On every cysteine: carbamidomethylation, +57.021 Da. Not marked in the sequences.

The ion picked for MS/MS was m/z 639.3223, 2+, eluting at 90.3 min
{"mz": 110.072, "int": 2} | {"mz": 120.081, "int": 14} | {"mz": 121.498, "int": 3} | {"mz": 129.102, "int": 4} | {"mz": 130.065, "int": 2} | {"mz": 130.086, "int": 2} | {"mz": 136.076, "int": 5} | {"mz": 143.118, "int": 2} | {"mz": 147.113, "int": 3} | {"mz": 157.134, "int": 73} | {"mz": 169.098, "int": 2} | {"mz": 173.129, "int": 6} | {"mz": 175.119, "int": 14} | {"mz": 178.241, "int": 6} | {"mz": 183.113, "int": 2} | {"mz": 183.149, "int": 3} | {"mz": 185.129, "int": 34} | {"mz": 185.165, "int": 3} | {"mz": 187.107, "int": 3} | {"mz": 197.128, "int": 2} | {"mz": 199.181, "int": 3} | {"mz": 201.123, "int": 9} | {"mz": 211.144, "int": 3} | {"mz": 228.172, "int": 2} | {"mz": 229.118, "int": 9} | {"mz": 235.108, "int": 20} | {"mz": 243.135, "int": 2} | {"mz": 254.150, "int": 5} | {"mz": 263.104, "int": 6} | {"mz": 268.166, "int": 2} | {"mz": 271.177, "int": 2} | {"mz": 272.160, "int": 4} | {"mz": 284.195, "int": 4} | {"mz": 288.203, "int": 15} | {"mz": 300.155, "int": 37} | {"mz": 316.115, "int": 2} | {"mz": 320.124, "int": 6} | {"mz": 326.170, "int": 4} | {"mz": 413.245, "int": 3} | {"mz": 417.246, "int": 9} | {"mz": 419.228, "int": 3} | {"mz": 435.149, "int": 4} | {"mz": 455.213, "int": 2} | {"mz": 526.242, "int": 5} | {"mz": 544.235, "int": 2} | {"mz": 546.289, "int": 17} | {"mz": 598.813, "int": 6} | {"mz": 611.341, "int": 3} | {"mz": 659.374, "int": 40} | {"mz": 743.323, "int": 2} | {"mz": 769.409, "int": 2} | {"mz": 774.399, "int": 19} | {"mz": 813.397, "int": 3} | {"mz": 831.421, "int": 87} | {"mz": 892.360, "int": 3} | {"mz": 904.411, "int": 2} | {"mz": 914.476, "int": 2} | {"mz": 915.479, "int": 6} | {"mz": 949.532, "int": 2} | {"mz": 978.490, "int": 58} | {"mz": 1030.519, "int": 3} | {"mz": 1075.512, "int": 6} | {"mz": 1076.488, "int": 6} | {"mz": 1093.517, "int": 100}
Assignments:
| m/z | ion |
|---|---|
| 175.119 | y1+ |
| 288.203 | y2+ |
| 417.246 | y3+ |
| 546.289 | y4+ |
| 659.374 | y5+ |
| 774.399 | y6+ |
| 831.421 | y7+ |
| 978.490 | y8+ |
| 1093.517 | y9+ |
| 185.129 | b2+ |
| 300.155 | b3+ |
| 271.177 | y2-NH3+ |
| 1075.512 | y9-H2O+ |
| 1076.488 | y9-NH3+ |
| 157.134 | a2+ |
| 272.160 | a3+ |
| 201.123 | internal LD-CO |
| 229.118 | internal LD |
| 235.108 | internal DF-CO |
| 243.135 | internal IE |
| 263.104 | internal DF |
| 320.124 | internal DFG |
| 435.149 | internal DFGD |
| 120.081 | immonium F |
Proposed sequence: ALDFGDIEELR
Estimated confidence: 99%
Other candidates: -
Elemental formula: C56H88N14O20 | Monoisotopic mass: 1276.6299 Da | Mass error: +0.1 ppm | Intensity explained: 82% | Bonds covered: 9 of 10 | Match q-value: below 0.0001 | Measured neutral mass: 1276.630 Da | Order not shown by the fragments: A1-L2

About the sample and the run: Material from Moorella thermoacetica ATCC 39073 was analysed. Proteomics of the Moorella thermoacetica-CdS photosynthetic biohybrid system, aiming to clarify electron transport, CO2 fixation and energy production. Experimental condition: strain: ATCC 39073. Digestion protease: trypsin. Note that the data were acquired on Orbitrap Fusion Lumos with HCD fragmentation.